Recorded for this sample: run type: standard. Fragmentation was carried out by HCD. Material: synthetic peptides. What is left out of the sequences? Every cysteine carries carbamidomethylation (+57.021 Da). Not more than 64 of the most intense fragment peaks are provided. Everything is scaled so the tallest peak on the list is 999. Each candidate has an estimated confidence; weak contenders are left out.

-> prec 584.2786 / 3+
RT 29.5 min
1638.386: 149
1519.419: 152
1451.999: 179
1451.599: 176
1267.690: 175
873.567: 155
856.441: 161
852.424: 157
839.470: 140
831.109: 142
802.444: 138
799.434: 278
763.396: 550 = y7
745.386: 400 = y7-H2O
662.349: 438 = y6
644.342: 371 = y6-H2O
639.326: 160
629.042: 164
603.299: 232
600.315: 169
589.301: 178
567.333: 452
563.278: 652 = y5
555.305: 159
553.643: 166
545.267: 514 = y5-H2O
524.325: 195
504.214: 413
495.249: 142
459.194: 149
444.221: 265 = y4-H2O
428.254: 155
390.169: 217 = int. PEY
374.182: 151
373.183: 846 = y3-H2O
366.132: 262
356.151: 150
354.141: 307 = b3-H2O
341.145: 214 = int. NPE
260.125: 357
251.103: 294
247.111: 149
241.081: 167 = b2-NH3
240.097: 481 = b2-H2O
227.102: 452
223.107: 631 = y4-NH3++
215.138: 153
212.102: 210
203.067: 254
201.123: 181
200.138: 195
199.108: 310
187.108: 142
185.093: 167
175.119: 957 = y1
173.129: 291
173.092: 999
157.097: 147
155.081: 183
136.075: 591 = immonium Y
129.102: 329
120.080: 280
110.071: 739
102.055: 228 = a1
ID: EQNPEYNITVTATDR (fairly high, 90%)
Modified residues: none
Bond coverage: 4 of 14
Observed mass: 1749.814 Da